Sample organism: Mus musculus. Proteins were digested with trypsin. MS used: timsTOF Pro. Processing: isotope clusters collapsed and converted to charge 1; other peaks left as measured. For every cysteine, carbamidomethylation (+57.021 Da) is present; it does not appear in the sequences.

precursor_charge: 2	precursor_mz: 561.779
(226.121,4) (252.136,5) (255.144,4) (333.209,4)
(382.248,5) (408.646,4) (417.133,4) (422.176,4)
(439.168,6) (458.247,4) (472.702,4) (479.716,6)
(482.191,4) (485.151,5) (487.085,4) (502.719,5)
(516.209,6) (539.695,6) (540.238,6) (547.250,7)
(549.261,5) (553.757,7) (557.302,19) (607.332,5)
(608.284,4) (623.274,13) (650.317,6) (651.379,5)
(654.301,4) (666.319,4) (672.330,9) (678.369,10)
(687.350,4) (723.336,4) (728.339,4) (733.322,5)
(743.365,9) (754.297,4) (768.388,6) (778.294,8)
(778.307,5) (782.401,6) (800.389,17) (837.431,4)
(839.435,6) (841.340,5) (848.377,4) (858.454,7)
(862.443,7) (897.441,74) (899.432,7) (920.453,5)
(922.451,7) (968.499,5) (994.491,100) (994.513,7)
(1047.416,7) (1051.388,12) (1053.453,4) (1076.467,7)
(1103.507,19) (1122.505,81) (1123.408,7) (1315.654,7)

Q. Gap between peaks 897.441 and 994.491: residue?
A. The interval measures 97.050 and matches proline (P), residue mass 97.053.

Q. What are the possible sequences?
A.
1. AGPPGADGQPGAK: 99%

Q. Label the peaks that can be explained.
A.
226.121	b3
557.302	y6
623.274	b8
672.330	y7
733.322	b9-H2O
743.365	y8
800.389	y9
848.377	b10
897.441	y10
994.491	y11